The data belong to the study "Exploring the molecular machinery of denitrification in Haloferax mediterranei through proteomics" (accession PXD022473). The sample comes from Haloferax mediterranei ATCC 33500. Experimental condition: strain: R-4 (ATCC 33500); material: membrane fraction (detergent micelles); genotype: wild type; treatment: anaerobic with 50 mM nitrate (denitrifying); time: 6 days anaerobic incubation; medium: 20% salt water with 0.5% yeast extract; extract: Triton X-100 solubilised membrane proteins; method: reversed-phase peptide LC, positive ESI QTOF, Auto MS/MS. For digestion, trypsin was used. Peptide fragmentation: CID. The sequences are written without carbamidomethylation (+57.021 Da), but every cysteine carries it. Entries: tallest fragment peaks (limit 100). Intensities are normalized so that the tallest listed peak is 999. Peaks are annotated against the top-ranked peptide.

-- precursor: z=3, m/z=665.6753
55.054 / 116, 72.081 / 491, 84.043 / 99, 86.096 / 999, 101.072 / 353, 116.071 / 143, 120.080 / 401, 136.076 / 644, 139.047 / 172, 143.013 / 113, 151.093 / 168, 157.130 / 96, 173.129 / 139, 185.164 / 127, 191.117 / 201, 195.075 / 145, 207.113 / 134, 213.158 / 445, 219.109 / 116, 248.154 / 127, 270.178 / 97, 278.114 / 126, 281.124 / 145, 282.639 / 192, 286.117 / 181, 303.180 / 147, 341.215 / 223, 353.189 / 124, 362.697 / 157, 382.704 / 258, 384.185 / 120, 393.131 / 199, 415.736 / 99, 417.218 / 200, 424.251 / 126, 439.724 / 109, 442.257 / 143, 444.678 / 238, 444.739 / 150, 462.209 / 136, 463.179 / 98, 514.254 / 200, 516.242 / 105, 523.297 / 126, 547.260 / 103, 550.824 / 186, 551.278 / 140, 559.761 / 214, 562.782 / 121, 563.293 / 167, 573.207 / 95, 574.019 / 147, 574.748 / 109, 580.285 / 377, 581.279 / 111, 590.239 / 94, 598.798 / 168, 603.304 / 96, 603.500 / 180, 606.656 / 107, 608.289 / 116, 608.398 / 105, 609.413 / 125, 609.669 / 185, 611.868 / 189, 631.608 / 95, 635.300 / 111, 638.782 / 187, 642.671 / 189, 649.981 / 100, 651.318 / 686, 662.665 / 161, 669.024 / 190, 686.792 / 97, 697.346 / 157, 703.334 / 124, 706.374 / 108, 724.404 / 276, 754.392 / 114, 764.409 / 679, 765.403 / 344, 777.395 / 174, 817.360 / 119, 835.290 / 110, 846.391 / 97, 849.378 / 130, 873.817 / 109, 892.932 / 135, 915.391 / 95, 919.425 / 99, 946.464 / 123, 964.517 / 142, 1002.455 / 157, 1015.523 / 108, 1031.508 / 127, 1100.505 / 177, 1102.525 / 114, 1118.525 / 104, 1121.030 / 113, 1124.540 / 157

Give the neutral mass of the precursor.
1994.004 Da, which is the difference m/z − 1.00728 multiplied by 3.

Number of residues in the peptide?
The peptide has 17 residues.

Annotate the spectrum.
72.08 -> imm V; 84.04 -> imm Q-NH3; 86.10 -> imm L/I; 101.07 -> imm Q; 120.08 -> imm F; 136.08 -> imm Y; 185.16 -> a2; 213.16 -> b2; 303.18 -> y2; 341.22 -> b3; 382.70 -> y6^2; 384.19 -> int TPNA; 417.22 -> y3; 424.25 -> b4-H2O; 562.78 -> y9^2; 580.29 -> y4; 590.24 -> int PNAFC; 651.32 -> y5; 706.37 -> b7-H2O; 724.40 -> b7; 764.41 -> y6; 777.40 -> y13^2; 964.52 -> y8; 1031.51 -> b9; 1100.51 -> b10-H2O; 1118.53 -> b10; 1124.54 -> y9

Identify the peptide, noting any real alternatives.
VIQTPNAFCSILAYNQR
Estimated probability: 0.99

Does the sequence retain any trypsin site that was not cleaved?
Count: 0.